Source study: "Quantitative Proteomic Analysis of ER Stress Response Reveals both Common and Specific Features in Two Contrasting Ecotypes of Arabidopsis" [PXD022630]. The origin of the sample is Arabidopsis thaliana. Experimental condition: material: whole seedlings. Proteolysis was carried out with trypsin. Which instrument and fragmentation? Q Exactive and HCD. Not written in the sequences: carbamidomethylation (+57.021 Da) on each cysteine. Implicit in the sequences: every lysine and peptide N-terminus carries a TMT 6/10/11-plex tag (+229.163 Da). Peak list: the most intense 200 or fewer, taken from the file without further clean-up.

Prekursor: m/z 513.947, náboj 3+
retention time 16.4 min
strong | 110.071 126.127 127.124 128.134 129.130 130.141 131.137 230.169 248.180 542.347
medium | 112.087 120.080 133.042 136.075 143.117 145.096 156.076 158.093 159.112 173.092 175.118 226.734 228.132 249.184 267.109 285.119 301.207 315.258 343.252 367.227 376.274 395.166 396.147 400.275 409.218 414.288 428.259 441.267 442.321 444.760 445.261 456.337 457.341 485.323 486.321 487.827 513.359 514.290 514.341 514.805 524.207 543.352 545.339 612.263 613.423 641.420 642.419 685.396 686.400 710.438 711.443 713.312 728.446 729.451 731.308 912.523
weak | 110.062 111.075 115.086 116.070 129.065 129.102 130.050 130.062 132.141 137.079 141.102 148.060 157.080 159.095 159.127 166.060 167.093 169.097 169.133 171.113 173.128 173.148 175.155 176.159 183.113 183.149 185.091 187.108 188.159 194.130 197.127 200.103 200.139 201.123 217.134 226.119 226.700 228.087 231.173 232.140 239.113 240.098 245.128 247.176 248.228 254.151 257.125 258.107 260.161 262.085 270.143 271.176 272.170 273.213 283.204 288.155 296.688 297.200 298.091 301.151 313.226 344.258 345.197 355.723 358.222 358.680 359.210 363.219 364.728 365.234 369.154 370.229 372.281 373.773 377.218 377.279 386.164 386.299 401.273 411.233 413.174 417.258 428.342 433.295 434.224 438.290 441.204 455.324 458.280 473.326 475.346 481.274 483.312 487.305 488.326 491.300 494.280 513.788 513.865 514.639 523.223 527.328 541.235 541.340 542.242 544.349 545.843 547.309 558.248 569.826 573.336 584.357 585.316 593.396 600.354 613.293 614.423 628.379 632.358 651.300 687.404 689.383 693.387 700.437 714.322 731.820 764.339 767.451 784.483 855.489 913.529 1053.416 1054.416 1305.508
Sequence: AIAGVSVTAQQEH
Estimated confidence: 99%
Calculated mass: 1538.8256 Da | Explained intensity: 52% | Bonds covered: 12 of 12 | Specificity: one end was not made by the enzyme
Assignments: [(156.076, "y1"), (285.119, "y2"), (413.174, "y3"), (541.235, "y4"), (612.263, "y5"), (713.312, "y6"), (301.207, "b1"), (414.288, "b2"), (485.323, "b3"), (542.347, "b4"), (641.420, "b5"), (728.446, "b6"), (267.109, "y2-H2O"), (395.166, "y3-H2O"), (396.147, "y3-NH3"), (523.223, "y4-H2O"), (524.207, "y4-NH3"), (441.204, "y8-H2O++"), (710.438, "b6-H2O"), (273.213, "a1"), (386.299, "a2"), (613.423, "a5"), (228.132, "internal AGV"), (270.143, "internal SVT-H2O"), (288.155, "internal SVT"), (301.151, "internal TAQ"), (386.164, "internal QQE"), (110.071, "imm. H"), (230.169, "cleaved tag"), (126.127, "reporter"), (127.124, "reporter"), (128.134, "reporter"), (129.130, "reporter"), (130.141, "reporter"), (131.137, "reporter"), (111.075, "imm. H iso1"), (132.141, "reporter iso1"), (157.080, "y1 iso1"), (231.173, "cleaved tag iso1"), (486.321, "b3 iso1"), (542.242, "y4 iso1"), (543.352, "b4 iso1"), (544.349, "b4 iso2"), (614.423, "a5 iso1"), (642.419, "b5 iso1"), (711.443, "b6-H2O iso1"), (714.322, "y6 iso1"), (729.451, "b6 iso1")]